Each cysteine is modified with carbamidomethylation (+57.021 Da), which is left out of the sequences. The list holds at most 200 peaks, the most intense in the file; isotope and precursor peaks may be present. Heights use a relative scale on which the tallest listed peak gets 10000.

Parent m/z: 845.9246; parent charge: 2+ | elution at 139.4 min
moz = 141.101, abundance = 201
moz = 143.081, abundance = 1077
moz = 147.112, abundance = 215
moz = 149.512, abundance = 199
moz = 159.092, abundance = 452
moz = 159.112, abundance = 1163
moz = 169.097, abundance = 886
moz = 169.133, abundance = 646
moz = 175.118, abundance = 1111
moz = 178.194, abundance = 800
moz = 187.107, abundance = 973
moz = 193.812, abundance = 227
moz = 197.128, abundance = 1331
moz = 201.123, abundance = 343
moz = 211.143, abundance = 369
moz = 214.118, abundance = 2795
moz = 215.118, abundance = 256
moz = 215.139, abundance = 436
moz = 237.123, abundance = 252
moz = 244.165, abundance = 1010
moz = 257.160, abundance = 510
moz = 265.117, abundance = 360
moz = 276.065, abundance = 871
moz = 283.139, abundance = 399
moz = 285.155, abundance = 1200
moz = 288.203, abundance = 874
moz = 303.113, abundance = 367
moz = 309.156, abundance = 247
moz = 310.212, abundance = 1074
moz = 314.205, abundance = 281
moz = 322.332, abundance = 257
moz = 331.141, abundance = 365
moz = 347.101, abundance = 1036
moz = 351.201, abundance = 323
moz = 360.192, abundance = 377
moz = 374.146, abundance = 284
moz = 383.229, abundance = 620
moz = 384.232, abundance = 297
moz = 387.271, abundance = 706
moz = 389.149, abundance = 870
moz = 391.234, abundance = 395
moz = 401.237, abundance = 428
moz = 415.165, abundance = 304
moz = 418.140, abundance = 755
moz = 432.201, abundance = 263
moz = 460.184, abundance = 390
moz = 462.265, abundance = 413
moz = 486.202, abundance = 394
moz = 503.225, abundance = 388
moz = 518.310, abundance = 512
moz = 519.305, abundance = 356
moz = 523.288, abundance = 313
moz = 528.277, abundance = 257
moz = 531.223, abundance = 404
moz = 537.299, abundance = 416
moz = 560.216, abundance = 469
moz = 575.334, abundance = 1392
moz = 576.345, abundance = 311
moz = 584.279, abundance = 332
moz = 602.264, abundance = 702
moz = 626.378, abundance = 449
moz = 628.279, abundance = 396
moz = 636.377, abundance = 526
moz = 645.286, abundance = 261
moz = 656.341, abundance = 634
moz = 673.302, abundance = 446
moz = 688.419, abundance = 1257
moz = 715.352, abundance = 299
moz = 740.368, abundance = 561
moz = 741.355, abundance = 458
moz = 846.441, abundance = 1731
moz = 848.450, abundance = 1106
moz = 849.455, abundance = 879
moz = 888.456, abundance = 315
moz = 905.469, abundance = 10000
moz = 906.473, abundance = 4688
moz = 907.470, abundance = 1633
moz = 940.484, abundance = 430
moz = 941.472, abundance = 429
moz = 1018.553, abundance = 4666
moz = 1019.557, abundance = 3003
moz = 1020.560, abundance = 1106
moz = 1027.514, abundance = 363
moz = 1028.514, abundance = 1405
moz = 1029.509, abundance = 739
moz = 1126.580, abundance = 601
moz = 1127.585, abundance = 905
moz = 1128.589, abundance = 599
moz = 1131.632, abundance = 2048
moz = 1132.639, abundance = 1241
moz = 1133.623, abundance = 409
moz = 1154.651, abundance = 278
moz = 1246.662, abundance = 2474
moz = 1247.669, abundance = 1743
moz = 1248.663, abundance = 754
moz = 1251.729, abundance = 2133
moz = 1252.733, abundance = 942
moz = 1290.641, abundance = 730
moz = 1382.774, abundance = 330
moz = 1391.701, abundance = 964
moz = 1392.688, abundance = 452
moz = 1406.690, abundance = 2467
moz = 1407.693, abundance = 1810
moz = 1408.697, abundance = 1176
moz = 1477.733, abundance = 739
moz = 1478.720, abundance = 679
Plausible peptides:
  AAAACDLLGCLGMVIR: firm
Molecular formula: C70H123N21O21S3
Error: -1.1 ppm
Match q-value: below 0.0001
Source protein: G-protein coupled receptor 143 (GPR143, P51810)
Protein positions: 73-88
Ion assignments:
- 905.469: y8
- 906.473: y8 isotope
- 1018.553: y9
- 1019.557: y9 isotope
- 214.118: b3
- 1246.662: y11
- 1406.690: y12
- 1131.632: y10
- 1407.693: y12 isotope
- 1247.669: y11 isotope
- 907.470: y8 2nd isotope
- 575.334: y5
- 688.419: y6
- 1132.639: y10 isotope
- 285.155: b4
- 1408.697: y12 2nd isotope
- 175.118: y1
- 848.450: y7
- 1020.560: y9 2nd isotope
- 143.081: b2
- 347.101: ACD internal
- 849.455: y7 isotope
- 288.203: y2
- 276.065: CD internal
- 389.149: CDL internal
- 418.140: AACD internal
- 1248.663: y11 2nd isotope
- 1477.733: y13
- 387.271: y3
- 518.310: y4
- 257.160: a4
- 560.216: b6
- 673.302: b7
- 460.184: ACDL internal
- 303.113: AAC internal
- 331.141: LGC internal
- 374.146: AAAC internal

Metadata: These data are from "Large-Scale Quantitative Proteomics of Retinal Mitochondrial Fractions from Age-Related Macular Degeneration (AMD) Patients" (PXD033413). The sample material stems from Homo sapiens. Conditions of this sample: material: retinal pigment epithelium, organelle-enriched fraction; clinical group: no AMD (Minnesota Grading System stage 1). Digest: trypsin. MS used: Orbitrap Fusion Lumos.